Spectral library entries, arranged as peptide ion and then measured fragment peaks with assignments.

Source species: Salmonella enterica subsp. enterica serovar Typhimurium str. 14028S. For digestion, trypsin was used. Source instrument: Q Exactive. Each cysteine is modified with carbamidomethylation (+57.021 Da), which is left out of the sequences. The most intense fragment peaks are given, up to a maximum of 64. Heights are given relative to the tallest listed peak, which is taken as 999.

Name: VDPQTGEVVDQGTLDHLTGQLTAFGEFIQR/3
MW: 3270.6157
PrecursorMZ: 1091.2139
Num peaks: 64
226.12 158 internal PQ
236.36 22
303.18 25 y2
309.16 24 internal PQT-H2O
327.17 72 internal PQT
513.23 36 internal PQTGE
541.26 34 b5
563.32 34 y4
612.30 35 internal PQTGEV
727.32 39 b7
749.40 73 y6
795.89 28
826.40 41 b8
827.39 26
838.41 26
859.46 23 y15++
859.97 27
896.47 63 y7
897.45 26
925.45 19 b9
938.96 34
965.82 19
967.50 79 y8
981.83 22
1008.18 29
1013.84 47
1014.18 98
1020.84 79
1068.55 166 y9
1070.82 19
1116.58 73 y20++
1118.08 26
1174.10 83 y21++
1181.63 91 y10
1223.63 120 y22++
1273.15 87 y23++
1273.67 122
1338.67 27
1348.70 26 y12-H2O
1358.18 36
1366.20 156 y25++
1366.70 346 y12
1407.71 72 y26-H2O++
1416.71 21 y26++
1467.76 278 y13
1472.26 29 y27-NH3++
1472.73 36
1477.69 55
1481.24 29
1529.25 40 y28++
1580.83 28 y14
1581.86 41
1718.87 25
2104.08 163 y19
2215.13 178 y20-NH3
2232.12 98 y20
2347.14 224 y21
2446.24 265 y22
2457.01 35
2673.36 126
2696.55 36
2832.41 873 y26
3040.50 284 y28-NH3
3057.54 999 y28
Conf.: 0.99